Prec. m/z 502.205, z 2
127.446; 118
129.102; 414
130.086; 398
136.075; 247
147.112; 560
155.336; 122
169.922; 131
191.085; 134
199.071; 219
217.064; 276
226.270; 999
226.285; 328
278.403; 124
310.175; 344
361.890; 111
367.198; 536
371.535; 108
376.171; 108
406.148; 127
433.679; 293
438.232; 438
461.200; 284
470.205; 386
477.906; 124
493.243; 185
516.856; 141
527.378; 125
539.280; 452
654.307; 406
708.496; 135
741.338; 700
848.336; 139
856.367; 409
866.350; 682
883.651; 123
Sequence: M(+15.99)DSDTAGYK (very strong)
Mods: oxidation on M1
Bond coverage: 8 of 8
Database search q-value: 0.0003
Neutral mass: 1002.395 Da
Order taken from the database: none
Peak assignments: 741.338 = y7, 147.112 = y1, 367.198 = y3, 539.280 = y5, 438.232 = y4, 129.102 = y1-H2O, 856.367 = y8, 654.307 = y6, 130.086 = y1-NH3, 470.205 = precursor-CH4SO²⁺, 310.175 = y2, 136.075 = imm. Y, 199.071 = b2-CH4SO

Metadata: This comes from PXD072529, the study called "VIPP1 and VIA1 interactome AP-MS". Organisms in this study: Synechocystis sp. PCC 6803 and Chlamydomonas reinhardtii. The sample: extract: co-immunoprecipitation eluate, in-gel trypsin digest. enzyme=trypsin. These are HCD spectra.